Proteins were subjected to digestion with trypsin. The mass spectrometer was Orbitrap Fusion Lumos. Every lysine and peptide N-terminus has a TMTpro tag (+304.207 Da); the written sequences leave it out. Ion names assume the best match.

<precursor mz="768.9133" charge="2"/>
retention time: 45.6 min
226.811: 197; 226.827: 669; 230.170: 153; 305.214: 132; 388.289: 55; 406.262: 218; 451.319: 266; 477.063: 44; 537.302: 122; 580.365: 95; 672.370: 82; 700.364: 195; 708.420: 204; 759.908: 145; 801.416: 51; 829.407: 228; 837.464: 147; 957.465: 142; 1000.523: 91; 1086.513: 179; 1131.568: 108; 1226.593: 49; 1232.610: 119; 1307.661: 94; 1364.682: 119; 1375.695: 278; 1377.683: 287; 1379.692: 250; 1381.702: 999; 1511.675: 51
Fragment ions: y(1)+ +K (451.319); y(2)+ +E (580.365); y(3)+ +Q (708.420); y(4)+ +E (837.464); y(5)+ +Y (1000.523); y(6)+ +M (1131.568); b(1)+ +T (406.262); b(2)+ +M (537.302); b(3)+ +Y (700.364); b(4)+ +E (829.407); b(5)+ +Q (957.465); b(6)+ +E (1086.513); a(3)+ (672.370); a(4)+ (801.416); parent-H2O++ (759.908); cleaved tag (305.214)
Candidate peptides: {"TMYEQEK": "99%"}
Mass error: -2.0 ppm
Intensity explained: 42%
Bonds covered: 6 of 6
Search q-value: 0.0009